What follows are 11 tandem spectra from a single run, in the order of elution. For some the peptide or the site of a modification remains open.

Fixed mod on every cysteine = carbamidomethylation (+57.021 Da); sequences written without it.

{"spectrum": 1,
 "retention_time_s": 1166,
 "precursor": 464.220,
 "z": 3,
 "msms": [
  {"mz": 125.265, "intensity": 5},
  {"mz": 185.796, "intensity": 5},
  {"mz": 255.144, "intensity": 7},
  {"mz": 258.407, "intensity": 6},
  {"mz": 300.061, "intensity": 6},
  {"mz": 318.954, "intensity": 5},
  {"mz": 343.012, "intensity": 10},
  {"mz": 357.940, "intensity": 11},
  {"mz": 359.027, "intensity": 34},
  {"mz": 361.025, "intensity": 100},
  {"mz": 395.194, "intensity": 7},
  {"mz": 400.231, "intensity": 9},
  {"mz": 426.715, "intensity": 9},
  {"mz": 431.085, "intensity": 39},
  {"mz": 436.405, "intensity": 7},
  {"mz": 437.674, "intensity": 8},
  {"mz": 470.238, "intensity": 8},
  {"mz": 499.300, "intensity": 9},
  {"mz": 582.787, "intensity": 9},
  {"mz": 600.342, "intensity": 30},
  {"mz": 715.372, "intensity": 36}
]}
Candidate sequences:
* KGS[Phospho]VSHDTVQPR	0.80
* KGSVS[Phospho]HDTVQPR	0.15
Localization is not certain.
Protein match: RalBP1-associated Eps domain-containing protein 1 (REPS1, Q96D71) | Protein's organism: Homo sapiens | Measured neutral mass: 1389.638 Da
What each peak is (first sequence):
400.23	y3 +QPR
499.30	y4 +V
600.34	y5 +T
715.37	y6 +D
426.72	y7++ +H
470.24	y8++ +S
582.79	y11-H3PO4++
255.14	b3-H3PO4
437.67	b8-H2O++

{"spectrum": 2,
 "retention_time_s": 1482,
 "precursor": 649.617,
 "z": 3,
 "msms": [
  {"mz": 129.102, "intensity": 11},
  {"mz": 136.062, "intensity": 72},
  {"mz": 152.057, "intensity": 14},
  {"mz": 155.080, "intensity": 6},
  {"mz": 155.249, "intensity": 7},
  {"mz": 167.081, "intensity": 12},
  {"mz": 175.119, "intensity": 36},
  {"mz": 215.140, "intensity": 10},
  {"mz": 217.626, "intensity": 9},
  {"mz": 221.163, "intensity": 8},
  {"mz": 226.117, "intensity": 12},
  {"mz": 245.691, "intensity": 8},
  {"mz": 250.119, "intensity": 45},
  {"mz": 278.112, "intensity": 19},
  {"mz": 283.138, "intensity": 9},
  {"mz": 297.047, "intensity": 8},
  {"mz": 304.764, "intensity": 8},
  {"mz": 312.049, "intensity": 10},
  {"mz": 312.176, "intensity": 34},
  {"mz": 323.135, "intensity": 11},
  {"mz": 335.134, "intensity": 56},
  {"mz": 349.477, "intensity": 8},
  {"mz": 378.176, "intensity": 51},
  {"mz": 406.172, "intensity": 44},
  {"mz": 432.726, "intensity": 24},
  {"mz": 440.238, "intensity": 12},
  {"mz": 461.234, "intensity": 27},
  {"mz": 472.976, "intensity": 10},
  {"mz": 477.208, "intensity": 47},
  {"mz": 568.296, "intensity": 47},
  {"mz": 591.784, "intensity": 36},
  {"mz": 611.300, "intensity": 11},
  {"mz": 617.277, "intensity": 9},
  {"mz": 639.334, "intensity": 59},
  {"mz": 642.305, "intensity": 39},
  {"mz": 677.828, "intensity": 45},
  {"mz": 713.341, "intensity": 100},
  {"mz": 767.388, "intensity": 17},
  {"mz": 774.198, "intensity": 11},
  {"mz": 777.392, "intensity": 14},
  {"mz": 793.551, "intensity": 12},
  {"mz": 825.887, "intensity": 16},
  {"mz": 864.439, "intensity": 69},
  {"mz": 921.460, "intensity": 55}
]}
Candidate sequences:
* ES[Phospho]PGAAATSSSGPQAQQHR	0.99
Elemental formula: C74H120N27O33P | Protein match: 7SK snRNA methylphosphate capping enzyme (MEPCE, Q7L2J0) | Protein's organism: Homo sapiens | Measured neutral mass: 1945.829 Da
What each peak is:
175.12	y1 +R
312.18	y2 +H
440.24	y3 +Q
568.30	y4 +Q
639.33	y5 +A
767.39	y6 +Q
864.44	y7 +P
432.73	y7++
921.46	y8 +G
461.23	y8++
591.78	y11++ +SSS
642.31	y12++ +T
677.83	y13++ +A
713.34	y14++ +A
825.89	y17++ +PGA
297.05	b2 +ES[Phospho]
155.08	int. PG
226.12	int. PQ
283.14	int. GPQ

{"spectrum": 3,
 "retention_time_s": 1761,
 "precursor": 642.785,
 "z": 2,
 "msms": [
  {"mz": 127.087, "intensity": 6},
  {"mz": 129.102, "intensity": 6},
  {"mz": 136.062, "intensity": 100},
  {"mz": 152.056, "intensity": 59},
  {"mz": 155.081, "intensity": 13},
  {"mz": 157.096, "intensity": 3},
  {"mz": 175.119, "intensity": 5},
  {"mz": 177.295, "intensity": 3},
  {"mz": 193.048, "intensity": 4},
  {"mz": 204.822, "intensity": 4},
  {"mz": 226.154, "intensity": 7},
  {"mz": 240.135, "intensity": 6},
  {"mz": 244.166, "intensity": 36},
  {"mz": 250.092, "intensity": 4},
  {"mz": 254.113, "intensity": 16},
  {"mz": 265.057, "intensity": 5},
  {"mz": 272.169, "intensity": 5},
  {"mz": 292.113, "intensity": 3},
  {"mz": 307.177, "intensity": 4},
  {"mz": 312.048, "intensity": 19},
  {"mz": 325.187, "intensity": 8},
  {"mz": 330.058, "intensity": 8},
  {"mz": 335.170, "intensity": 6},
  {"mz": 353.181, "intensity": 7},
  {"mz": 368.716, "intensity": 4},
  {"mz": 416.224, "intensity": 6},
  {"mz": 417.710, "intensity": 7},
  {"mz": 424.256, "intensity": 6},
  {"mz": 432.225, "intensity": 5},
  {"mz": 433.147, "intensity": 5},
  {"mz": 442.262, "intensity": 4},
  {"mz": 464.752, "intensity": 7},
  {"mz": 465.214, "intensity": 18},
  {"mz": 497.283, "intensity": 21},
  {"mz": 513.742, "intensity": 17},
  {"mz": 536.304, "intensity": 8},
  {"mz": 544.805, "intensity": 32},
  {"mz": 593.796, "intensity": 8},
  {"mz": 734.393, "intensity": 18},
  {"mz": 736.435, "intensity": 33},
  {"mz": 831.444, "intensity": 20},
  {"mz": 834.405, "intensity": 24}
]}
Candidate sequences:
* S[Phospho]PSVPKS[Phospho]PTPK	0.90
* S[Phospho]PSVPKSPT[Phospho]PK	0.05
Localization is not certain.
Elemental formula: C50H87N13O22P2 | Protein match: Alpha-parvin (PARVA, Q9NVD7) | Protein's organism: Homo sapiens | Measured neutral mass: 1283.555 Da
What each peak is (first sequence):
244.17	y2 +PK
442.26	y4 +PT
834.41	y7 +PKS[Phospho]
417.71	y7++
265.06	b2 +S[Phospho]P
129.10	y1-H2O
226.15	y2-H2O
424.26	y4-H2O
736.44	y7-H3PO4
368.72	y7-H3PO4++
254.11	b3-H3PO4
353.18	b4-H3PO4
433.15	b4-H2O
593.80	precursor-H3PO4++

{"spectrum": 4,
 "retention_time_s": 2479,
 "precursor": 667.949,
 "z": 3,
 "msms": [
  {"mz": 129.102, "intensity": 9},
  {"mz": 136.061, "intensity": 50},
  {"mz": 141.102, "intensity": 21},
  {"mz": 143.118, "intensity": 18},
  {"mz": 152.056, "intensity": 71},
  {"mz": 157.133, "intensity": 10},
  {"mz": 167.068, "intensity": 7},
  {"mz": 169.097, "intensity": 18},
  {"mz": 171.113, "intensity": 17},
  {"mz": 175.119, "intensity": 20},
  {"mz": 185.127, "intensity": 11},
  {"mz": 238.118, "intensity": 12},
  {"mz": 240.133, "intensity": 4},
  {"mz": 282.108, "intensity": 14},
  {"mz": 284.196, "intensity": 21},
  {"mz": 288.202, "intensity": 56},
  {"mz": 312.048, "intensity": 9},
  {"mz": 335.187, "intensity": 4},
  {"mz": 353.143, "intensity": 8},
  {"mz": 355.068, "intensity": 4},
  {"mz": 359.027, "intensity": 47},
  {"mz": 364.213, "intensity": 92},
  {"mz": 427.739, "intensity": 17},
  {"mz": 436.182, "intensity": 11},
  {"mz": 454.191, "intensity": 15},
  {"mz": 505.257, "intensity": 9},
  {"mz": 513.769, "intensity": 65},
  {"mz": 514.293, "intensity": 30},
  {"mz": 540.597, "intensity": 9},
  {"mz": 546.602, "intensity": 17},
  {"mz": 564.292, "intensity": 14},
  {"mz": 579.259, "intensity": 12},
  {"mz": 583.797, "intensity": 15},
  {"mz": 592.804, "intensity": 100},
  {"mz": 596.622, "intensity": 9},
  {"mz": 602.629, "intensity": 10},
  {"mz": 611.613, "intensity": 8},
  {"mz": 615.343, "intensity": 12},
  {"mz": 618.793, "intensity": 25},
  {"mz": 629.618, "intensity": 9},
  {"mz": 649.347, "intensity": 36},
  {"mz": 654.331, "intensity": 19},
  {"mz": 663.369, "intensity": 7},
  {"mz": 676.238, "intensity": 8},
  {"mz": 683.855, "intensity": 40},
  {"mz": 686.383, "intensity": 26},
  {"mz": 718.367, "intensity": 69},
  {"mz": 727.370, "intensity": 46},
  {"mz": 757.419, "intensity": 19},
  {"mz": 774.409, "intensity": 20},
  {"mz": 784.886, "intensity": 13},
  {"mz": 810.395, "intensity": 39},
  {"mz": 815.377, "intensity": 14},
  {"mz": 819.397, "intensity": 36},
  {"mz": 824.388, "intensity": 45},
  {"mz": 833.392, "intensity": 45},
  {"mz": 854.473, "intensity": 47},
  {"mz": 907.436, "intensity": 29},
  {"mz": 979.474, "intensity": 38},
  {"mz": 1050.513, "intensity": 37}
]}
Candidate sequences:
* APS[Phospho]DSS[Phospho]LGTPSDGRPELR	0.95
Elemental formula: C75H126N24O36P2 | Protein match: Cdc42-interacting protein 4 (TRIP10, Q15642) | Protein's organism: Homo sapiens | Measured neutral mass: 2000.825 Da
What each peak is:
175.12	y1 +R
288.20	y2 +L
514.29	y4 +PE
364.21	y6++ +GR
513.77	y9++ +PSD
564.29	y10++ +T
592.80	y11++ +G
649.35	y12++ +L
169.10	b2 +AP
505.26	y9-NH3++
583.80	y11-H2O++
683.86	y13-H3PO4++
727.37	y14-H3PO4++
784.89	y15-H3PO4++
238.12	b3-H3PO4
353.14	b4-H3PO4
141.10	a2

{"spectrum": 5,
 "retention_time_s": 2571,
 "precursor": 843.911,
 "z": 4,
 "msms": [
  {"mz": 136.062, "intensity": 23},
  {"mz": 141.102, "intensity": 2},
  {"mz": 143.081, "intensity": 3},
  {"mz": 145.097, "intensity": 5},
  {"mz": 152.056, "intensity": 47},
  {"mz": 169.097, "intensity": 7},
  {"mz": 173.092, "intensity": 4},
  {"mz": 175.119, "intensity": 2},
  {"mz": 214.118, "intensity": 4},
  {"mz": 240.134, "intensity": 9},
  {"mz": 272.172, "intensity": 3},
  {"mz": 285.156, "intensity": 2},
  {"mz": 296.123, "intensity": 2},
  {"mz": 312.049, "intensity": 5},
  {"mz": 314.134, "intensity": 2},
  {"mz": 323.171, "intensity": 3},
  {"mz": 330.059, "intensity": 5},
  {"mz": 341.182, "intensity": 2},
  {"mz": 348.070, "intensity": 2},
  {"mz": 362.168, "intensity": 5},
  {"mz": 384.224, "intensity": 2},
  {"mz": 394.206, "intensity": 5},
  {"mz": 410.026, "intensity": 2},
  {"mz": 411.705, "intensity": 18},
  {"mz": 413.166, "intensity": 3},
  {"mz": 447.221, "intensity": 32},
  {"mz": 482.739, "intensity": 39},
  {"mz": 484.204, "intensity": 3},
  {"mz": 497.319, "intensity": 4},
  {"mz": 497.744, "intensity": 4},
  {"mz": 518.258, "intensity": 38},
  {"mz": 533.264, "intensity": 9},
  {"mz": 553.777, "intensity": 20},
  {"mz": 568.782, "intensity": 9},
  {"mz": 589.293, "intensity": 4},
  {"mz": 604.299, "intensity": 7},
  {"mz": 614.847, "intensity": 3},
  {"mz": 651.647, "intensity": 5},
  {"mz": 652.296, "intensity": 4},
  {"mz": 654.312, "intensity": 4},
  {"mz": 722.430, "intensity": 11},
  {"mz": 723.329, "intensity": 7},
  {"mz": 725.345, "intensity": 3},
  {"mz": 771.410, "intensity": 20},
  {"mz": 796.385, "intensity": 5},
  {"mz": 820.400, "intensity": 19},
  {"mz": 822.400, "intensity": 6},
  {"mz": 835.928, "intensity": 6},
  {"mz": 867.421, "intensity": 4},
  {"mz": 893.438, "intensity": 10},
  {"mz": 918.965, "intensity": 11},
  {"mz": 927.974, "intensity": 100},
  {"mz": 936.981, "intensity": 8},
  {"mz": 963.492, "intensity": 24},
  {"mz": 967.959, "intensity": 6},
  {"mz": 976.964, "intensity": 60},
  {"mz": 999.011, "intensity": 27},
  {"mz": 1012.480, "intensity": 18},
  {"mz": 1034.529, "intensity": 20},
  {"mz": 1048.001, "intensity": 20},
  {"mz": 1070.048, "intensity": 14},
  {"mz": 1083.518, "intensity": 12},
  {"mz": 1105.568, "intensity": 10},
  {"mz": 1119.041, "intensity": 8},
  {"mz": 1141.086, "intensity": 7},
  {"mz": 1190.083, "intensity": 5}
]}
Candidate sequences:
* TAPAAPAEDAVAAAAAAPSEPSEPSRPS[Phospho]PQPKPR	0.70
* TAPAAPAEDAVAAAAAAPSEPSEPS[Phospho]RPSPQPKPR	0.15
* TAPAAPAEDAVAAAAAAPSEPS[Phospho]EPSRPSPQPKPR	0.05
Localization is not certain.
Protein match: Pleckstrin homology-like domain family A member 2 (PHLDA2, Q53GA4) | Protein's organism: Homo sapiens | Measured neutral mass: 3371.615 Da
What each peak is (first sequence):
175.12	y1 +R
272.17	y2 +P
497.32	y4 +PK
722.43	y6 +PQ
820.40	y14++
976.96	y17++ +PSE
651.65	y17+++
1012.48	y18++ +A
1048.00	y19++ +A
1083.52	y20++ +A
1119.04	y21++ +A
1190.08	y23++ +AA
173.09	b2 +TA
341.18	b4 +PA
614.85	y11-H3PO4++
771.41	y14-H3PO4++
835.93	y15-H3PO4++
927.97	y17-H3PO4++
967.96	y17-H2O++
963.49	y18-H3PO4++
999.01	y19-H3PO4++
1034.53	y20-H3PO4++
1070.05	y21-H3PO4++
1105.57	y22-H3PO4++
1141.09	y23-H3PO4++
323.17	b4-H2O
394.21	b5-H2O
145.10	a2
141.10	int. AP-CO
143.08	int. AA
169.10	int. AP
214.12	int. AAA
240.13	int. APA
285.16	int. AAAA
296.12	int. PSE-H2O
314.13	int. PSE
413.17	int. PAED
484.20	int. PAEDA

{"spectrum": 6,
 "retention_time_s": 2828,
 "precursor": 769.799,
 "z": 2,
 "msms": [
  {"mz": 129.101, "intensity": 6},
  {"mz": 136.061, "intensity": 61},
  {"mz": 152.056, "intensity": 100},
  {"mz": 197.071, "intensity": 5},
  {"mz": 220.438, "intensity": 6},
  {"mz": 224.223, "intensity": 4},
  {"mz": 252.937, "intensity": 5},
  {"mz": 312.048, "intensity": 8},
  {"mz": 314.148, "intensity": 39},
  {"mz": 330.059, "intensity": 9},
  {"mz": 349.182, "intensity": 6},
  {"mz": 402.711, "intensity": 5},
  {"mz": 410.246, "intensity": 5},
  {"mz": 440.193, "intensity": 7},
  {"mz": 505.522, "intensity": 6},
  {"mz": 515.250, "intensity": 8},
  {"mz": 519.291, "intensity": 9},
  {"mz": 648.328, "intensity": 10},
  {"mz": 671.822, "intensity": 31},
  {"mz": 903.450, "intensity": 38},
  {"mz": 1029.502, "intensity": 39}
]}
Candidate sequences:
* S[Phospho]PFGS[Phospho]PSAEAVSSR	0.90
Elemental formula: C58H93N17O28P2 | Protein match: GRB2-associated and regulator of MAPK protein 1 (GAREM1, Q9H706) | Protein's organism: Homo sapiens | Measured neutral mass: 1537.583 Da
What each peak is:
349.18	y3 +SSR
519.29	y5 +AV
648.33	y6 +E
903.45	y9 +PSA
1029.50	y11-H3PO4
515.25	y11-H3PO4++
314.15	b3-H3PO4

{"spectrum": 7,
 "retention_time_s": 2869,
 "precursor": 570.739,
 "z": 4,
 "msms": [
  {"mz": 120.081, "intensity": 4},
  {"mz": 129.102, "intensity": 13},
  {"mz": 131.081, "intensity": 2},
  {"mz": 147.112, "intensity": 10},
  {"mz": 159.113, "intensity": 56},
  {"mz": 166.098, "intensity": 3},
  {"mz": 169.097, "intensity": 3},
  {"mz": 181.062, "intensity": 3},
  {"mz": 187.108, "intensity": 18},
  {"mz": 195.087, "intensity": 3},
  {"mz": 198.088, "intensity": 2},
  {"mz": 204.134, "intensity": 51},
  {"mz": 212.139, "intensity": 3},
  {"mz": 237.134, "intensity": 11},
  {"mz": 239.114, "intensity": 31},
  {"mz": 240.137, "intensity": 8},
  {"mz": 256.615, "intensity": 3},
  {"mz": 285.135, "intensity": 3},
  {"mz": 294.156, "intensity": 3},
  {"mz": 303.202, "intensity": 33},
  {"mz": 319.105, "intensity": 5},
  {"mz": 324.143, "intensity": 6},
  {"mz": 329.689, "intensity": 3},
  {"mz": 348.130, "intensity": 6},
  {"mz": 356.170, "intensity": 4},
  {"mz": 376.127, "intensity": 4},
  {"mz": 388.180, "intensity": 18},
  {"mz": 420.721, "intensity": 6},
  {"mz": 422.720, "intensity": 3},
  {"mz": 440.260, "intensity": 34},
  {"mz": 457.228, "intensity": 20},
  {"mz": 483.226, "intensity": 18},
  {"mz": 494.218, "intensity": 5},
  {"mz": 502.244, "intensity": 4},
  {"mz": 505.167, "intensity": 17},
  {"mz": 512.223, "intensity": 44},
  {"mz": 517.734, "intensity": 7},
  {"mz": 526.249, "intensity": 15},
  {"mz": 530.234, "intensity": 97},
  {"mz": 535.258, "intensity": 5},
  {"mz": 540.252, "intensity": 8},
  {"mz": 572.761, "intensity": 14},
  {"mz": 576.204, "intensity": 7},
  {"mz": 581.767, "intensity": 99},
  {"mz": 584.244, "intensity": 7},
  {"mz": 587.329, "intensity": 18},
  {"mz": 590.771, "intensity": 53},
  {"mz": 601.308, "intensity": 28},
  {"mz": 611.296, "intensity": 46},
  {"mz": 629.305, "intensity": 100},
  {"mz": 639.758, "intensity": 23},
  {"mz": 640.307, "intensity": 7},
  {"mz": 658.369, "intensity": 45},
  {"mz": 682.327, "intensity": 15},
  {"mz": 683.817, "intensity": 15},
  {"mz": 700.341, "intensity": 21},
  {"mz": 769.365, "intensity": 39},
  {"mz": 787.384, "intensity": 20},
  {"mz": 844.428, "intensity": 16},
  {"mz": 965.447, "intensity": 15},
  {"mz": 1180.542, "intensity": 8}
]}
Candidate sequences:
* HTFSGVASVES[Phospho]SS[Phospho]GEAFHVGK	0.60
* HTFSGVASVESS[Phospho]S[Phospho]GEAFHVGK	0.25
* HTFSGVASVES[Phospho]S[Phospho]SGEAFHVGK	0.15
Localization is not certain.
Protein match: Alpha-2-HS-glycoprotein (AHSG, P12763) | Protein's organism: Bos taurus | Measured neutral mass: 2278.927 Da
What each peak is (first sequence):
147.11	y1 +K
204.13	y2 +G
303.20	y3 +V
440.26	y4 +H
587.33	y5 +F
658.37	y6 +A
329.69	y6++
844.43	y8 +GE
422.72	y8++
584.24	y16+++
239.11	b2 +HT
530.23	b5 +FSG
629.31	b6 +V
700.34	b7 +A
787.38	b8 +S
129.10	y1-H2O
187.11	y2-NH3
457.23	y9-H3PO4++
512.22	b5-H2O
256.62	b5-H2O++
611.30	b6-H2O
682.33	b7-H2O
769.37	b8-H2O
502.24	a5
601.31	a6
237.13	int. HV
285.14	int. FH
294.16	int. HVG
356.17	int. AFH
120.08	imm F

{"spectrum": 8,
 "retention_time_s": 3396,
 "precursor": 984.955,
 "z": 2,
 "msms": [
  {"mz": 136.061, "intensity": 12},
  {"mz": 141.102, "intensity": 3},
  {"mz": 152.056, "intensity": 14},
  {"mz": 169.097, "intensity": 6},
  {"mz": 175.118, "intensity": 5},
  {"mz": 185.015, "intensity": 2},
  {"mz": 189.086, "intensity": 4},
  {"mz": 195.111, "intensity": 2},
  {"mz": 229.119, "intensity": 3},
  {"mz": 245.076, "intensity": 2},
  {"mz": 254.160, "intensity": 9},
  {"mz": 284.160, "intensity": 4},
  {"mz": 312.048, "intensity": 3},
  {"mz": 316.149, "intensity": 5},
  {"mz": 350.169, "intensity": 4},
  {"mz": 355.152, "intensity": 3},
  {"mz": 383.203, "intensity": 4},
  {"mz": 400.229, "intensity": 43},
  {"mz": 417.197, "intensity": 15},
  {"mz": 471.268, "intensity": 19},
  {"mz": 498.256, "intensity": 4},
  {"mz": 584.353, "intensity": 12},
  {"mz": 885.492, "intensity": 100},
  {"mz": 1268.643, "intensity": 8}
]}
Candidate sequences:
* TSLDVSNS[Phospho]AEPGFLAPGAR	0.80
* TSLDVS[Phospho]NSAEPGFLAPGAR	0.05
Localization is not certain.
Protein match: Neuron navigator 1 (NAV1, Q8NEY1) | Protein's organism: Homo sapiens | Measured neutral mass: 1967.895 Da
What each peak is (first sequence):
175.12	y1 +R
400.23	y4 +PGA
471.27	y5 +A
584.35	y6 +L
885.49	y9 +PGF
189.09	b2 +TS
417.20	b4 +LD
383.20	y4-NH3
1268.64	y13-H3PO4
284.16	b3-H2O
498.26	b5-H2O
141.10	int. AP-CO
169.10	int. AP
229.12	int. LD
316.15	int. SLD

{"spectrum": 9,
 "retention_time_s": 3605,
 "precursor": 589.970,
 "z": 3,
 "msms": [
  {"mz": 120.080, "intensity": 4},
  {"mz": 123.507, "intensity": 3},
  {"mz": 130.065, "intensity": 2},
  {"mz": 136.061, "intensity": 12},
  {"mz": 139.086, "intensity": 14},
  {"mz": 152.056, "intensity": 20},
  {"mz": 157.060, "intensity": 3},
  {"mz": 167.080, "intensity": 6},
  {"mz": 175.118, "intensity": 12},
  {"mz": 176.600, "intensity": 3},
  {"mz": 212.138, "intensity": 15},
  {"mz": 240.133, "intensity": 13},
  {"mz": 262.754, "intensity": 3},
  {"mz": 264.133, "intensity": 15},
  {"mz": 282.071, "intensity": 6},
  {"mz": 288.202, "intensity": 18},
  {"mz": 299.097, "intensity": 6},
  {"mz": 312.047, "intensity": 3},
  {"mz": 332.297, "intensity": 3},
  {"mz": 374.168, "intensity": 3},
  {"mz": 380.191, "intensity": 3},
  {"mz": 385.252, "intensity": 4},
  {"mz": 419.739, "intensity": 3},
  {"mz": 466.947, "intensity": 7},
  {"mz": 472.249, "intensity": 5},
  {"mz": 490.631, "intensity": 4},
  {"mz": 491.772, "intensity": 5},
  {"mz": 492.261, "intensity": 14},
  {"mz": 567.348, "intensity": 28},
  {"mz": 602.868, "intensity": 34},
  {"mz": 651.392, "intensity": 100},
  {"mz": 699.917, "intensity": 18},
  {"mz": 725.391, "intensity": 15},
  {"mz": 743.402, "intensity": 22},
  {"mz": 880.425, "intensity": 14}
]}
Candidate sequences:
* SDS[Phospho]PPAPLRPWVPLR	0.60
* S[Phospho]DSPPAPLRPWVPLR	0.40
Localization is not certain.
Protein match: Striated muscle preferentially expressed protein kinase (SPEG, Q15772) | Protein's organism: Homo sapiens | Measured neutral mass: 1766.888 Da
What each peak is (first sequence):
175.12	y1 +R
288.20	y2 +L
385.25	y3 +P
567.35	y9++
602.87	y10++ +A
651.39	y11++ +P
699.92	y12++ +P
466.95	y12+++

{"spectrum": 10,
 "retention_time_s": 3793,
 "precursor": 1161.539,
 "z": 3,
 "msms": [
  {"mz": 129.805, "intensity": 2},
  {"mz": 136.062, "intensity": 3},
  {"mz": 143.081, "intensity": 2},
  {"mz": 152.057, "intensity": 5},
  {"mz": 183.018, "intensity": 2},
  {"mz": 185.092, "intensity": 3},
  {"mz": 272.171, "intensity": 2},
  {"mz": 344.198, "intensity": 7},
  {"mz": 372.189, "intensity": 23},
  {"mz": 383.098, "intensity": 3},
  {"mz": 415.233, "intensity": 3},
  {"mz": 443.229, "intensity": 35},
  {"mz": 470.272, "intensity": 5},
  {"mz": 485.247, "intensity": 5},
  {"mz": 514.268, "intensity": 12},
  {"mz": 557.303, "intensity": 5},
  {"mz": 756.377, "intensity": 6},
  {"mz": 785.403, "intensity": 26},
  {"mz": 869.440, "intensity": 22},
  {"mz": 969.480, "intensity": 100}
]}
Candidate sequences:
* [Gln->pyro-Glu]-QFIAAQNLGPASGHGTPASS[Phospho]PSSSSLPSPMSPTPR	0.30
* [Gln->pyro-Glu]-QFIAAQNLGPASGHGT[Phospho]PASSPSSSSLPSPMSPTPR	0.15
* [Gln->pyro-Glu]-QFIAAQNLGPASGHGTPASSPSSS[Phospho]SLPSPMSPTPR	0.10
* [Gln->pyro-Glu]-QFIAAQNLGPASGHGTPASSPSS[Phospho]SSLPSPMSPTPR	0.10
* other	0.35
Localization is not certain.
Measured neutral mass: 3481.595 Da
What each peak is (first sequence):
272.17	y2 +PR
470.27	y4 +PT
557.30	y5 +S
785.40	y7 +PM
969.48	y9 +PS
485.25	y9++
372.19	b3 +[Gln->pyro-Glu]-QFI
443.23	b4 +A
514.27	b5 +A
756.38	b7 +QN
869.44	b8 +L
344.20	a3
415.23	a4
143.08	int. AA
185.09	int. PS

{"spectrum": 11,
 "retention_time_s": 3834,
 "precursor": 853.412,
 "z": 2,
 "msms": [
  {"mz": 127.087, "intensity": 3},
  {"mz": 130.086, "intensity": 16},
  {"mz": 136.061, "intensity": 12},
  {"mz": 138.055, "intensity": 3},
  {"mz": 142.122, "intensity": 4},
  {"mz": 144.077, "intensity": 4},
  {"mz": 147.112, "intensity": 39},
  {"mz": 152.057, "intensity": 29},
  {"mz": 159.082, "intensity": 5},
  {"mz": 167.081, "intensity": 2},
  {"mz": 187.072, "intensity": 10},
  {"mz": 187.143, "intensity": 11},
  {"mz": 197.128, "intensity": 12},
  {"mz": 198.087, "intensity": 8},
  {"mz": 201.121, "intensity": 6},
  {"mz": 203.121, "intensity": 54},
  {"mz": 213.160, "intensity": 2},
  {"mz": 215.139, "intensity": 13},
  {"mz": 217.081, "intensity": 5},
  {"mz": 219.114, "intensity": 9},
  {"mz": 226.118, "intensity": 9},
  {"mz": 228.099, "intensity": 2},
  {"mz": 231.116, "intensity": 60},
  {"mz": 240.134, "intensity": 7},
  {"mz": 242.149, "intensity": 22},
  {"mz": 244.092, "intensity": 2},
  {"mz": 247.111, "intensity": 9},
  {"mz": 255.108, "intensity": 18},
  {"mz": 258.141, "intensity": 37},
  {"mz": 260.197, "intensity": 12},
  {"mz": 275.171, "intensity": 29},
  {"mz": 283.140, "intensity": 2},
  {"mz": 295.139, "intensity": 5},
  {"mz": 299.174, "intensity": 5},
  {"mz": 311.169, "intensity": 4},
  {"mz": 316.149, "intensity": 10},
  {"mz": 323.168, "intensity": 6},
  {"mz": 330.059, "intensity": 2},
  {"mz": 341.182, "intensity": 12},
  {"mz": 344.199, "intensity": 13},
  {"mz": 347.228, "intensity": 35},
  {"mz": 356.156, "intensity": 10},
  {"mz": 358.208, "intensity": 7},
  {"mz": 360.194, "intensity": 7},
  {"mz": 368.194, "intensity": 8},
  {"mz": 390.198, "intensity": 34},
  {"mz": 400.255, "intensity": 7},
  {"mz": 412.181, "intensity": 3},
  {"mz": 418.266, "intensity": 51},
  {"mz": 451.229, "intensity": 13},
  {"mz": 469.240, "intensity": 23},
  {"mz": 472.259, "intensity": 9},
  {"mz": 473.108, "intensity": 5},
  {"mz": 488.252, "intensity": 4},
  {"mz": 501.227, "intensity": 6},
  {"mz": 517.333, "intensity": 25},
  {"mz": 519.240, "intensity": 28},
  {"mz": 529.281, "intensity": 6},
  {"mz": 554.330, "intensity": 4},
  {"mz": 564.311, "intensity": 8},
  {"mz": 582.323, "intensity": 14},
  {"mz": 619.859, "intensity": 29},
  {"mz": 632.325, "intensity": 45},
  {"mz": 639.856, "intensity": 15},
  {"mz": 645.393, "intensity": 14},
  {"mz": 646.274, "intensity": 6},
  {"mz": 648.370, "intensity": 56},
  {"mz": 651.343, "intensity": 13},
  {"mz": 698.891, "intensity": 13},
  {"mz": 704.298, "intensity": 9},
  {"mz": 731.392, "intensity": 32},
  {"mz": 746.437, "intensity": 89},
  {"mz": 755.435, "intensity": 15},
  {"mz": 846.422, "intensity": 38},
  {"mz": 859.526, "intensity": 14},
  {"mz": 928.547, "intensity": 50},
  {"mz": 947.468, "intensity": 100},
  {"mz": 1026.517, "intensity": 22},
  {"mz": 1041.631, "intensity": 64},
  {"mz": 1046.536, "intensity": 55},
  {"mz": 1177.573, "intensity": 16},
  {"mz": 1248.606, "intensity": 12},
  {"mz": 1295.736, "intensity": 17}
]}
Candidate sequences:
* LTGS[Phospho]QLS[Phospho]ITQVASIK	0.95
* LT[Phospho]GSQLS[Phospho]ITQVASIK	0.05
Localization is not certain.
Elemental formula: C67H122N18O29P2 | Protein match: Ras GTPase-activating protein nGAP (RASAL2, Q9UJF2) | Protein's organism: Homo sapiens | Measured neutral mass: 1704.809 Da
What each peak is (first sequence):
147.11	y1 +K
260.20	y2 +I
347.23	y3 +S
418.27	y4 +A
517.33	y5 +V
645.39	y6 +Q
746.44	y7 +T
859.53	y8 +I
1026.52	y9 +S[Phospho]
215.14	b2 +LT
130.09	y1-NH3
400.26	y4-H2O
928.55	y9-H3PO4
1041.63	y10-H3PO4
197.13	b2-H2O
341.18	b4-H3PO4
469.24	b5-H3PO4
582.32	b6-H3PO4
187.14	a2

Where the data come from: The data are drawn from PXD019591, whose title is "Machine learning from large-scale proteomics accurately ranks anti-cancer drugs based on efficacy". Material from Homo sapiens was analysed. Sample details: material: cancer cell line. enzyme=trypsin. Spectra were acquired on Q Exactive Plus.